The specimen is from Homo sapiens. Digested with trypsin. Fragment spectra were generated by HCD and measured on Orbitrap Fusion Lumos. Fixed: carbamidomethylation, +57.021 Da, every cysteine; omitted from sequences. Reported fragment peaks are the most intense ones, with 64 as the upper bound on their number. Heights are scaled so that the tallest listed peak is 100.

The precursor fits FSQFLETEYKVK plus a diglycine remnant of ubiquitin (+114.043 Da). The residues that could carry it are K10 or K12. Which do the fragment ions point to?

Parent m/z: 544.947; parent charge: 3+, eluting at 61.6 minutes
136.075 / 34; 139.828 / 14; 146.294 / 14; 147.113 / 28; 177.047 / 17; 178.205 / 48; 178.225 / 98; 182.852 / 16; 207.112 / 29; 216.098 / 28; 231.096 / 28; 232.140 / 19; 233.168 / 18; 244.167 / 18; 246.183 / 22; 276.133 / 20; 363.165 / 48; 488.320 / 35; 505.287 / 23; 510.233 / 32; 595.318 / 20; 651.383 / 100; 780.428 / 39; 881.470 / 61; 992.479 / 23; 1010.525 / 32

The peptide is FSQFLETEYK(gg)VK, with the modification on K10. Judged by y1+ at 147.113 and y2+ at 246.183, the fit is to K10 and not to K12.

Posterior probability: 99%
Identified fragments:
| m/z | ion |
|---|---|
| 147.11 | y1+ |
| 246.18 | y2+ |
| 488.32 | y3+ |
| 651.38 | y4+ |
| 780.43 | y5+ |
| 881.47 | y6+ |
| 1010.53 | y7+ |
| 363.17 | b3+ |
| 510.23 | b4+ |
| 207.11 | a2+ |
| 216.10 | int. SQ |
| 231.10 | int. ET |
| 276.13 | int. QF |
| 136.08 | imm. Y |